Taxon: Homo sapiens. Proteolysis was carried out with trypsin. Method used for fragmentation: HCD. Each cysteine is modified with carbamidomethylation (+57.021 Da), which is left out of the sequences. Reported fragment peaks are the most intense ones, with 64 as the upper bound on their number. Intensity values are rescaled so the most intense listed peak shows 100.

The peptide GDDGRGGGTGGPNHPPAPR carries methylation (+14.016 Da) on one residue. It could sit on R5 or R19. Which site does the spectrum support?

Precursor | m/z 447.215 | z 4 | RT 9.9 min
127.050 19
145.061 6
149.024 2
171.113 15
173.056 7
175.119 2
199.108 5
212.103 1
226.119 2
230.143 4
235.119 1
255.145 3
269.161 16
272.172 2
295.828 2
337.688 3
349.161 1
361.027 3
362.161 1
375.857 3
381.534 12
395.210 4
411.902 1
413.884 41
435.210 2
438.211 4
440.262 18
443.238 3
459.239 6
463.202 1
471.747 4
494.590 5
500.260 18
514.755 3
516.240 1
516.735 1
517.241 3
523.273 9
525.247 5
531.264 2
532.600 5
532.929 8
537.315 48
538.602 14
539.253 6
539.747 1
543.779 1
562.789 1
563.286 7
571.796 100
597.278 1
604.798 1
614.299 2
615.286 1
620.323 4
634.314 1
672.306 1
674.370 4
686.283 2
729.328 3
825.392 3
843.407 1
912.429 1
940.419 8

ion(s): y4 at 440.262, y9++ at 471.747 and y5 at 537.315 | fits: R5 | does not fit: R19. Site assignment: R5 (GDDGR(me)GGGTGGPNHPPAPR).

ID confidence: very high
Assigned peaks: 175.119 -> y1; 272.172 -> y2; 440.262 -> y4; 537.315 -> y5; 269.161 -> y5++; 674.370 -> y6; 337.688 -> y6++; 443.238 -> y8++; 295.828 -> y8+++; 471.747 -> y9++; 500.260 -> y10++; 538.602 -> y17+++; 173.056 -> b2; 686.283 -> b8; 255.145 -> y2-NH3; 145.061 -> a2; 212.103 -> internal-GGP; 349.161 -> internal-PNH